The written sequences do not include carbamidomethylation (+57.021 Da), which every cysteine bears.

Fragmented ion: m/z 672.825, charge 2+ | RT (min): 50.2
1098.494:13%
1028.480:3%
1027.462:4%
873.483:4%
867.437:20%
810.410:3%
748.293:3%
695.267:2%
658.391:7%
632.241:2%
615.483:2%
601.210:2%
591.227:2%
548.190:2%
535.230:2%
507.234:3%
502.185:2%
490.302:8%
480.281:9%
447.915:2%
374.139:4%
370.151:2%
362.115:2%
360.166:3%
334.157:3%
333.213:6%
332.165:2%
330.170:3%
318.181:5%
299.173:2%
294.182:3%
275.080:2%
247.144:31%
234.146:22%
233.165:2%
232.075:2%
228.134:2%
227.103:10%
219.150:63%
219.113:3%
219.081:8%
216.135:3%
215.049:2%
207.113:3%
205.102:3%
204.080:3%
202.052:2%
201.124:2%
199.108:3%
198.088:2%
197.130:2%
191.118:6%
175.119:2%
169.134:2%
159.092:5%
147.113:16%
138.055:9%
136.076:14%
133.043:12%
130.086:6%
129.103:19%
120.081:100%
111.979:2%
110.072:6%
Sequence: VFACGGSWFVSK
Assignment confidence: 0.99
Modifications: only the fixed ones
Molecular formula: C63H89N15O16S
Intensity explained: 72%
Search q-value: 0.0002
Order not fixed by the main ion series: V1-F2, G6-W8
Annotated peaks:
147.113,y1 +K
234.146,y2 +S
333.213,y3 +V
480.281,y4 +F
810.410,y7 +GSW
867.437,y8 +G
1027.462,y9 +C
1098.494,y10 +A
247.144,b2 +VF
318.181,b3 +A
535.230,b5 +CG
129.103,y1-18
130.086,y1-17
216.135,y2-18
219.150,a2
191.118,int FA-28
204.080,int AC-28
219.113,int FA
232.075,int AC
275.080,int CGG
334.157,int WF
362.115,int CGGS
120.081,imm F
133.043,imm C(cam)
159.092,imm W

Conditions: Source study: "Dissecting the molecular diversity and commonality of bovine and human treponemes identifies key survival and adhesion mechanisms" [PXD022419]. Recorded for this sample: organism: Treponema pedis; material: cell pellet. Proteins were cut into peptides with trypsin. The measurements were made on Q Exactive.